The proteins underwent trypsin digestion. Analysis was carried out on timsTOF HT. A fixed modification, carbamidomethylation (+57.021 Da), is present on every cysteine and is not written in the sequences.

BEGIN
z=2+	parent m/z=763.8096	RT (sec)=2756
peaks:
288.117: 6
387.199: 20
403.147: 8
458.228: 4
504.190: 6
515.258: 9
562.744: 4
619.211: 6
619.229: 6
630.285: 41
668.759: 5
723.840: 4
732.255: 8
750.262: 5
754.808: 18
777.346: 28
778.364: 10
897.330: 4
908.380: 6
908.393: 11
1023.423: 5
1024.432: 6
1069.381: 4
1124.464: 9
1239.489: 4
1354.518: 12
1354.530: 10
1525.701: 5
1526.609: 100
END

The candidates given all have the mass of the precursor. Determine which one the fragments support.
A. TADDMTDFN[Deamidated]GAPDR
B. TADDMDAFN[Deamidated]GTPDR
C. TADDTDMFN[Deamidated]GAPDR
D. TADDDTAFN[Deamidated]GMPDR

It is C, TADDTDMFN[Deamidated]GAPDR.

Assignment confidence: very strong
Peaks accounted for: 288.117: b3, 387.199: y3, 403.147: b4, 458.228: y4, 504.190: b5, 515.258: y5, 562.744: y10++, 619.229: b6, 630.285: y6, 668.759: y12-H2O++, 732.255: b7-H2O, 750.262: b7, 754.808: precursor-H2O++, 777.346: y7, 897.330: b8, 908.393: y8, 1023.423: y9, 1024.432: y9 M+1, 1069.381: b10, 1124.464: y10, 1239.489: y11, 1354.518: y12, 1526.609: precursor